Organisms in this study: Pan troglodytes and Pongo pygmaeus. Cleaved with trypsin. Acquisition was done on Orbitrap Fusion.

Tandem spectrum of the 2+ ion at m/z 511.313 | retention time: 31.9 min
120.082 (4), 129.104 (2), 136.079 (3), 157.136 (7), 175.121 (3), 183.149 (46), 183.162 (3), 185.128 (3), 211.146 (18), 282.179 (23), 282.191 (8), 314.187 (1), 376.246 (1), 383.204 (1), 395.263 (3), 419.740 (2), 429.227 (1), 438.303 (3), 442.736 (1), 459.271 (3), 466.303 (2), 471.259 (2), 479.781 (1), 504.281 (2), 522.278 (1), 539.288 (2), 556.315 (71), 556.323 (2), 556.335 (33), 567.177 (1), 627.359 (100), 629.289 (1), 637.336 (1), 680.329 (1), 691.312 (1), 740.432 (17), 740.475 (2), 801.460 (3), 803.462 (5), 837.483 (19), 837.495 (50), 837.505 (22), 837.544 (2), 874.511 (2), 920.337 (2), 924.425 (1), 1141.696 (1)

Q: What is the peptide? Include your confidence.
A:
#1 LAPIAPGINR [99%]

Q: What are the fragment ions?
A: 157.136 [a2], 175.121 [y1], 183.149 [PI-CO internal], 185.128 [b2], 211.146 [PI internal], 282.179 [b3], 314.187 [y6^2+], 395.263 [b4], 459.271 [y4], 466.303 [b5], 539.288 [y5-NH3], 556.323 [y5], 627.359 [y6], 740.432 [y7], 837.495 [y8]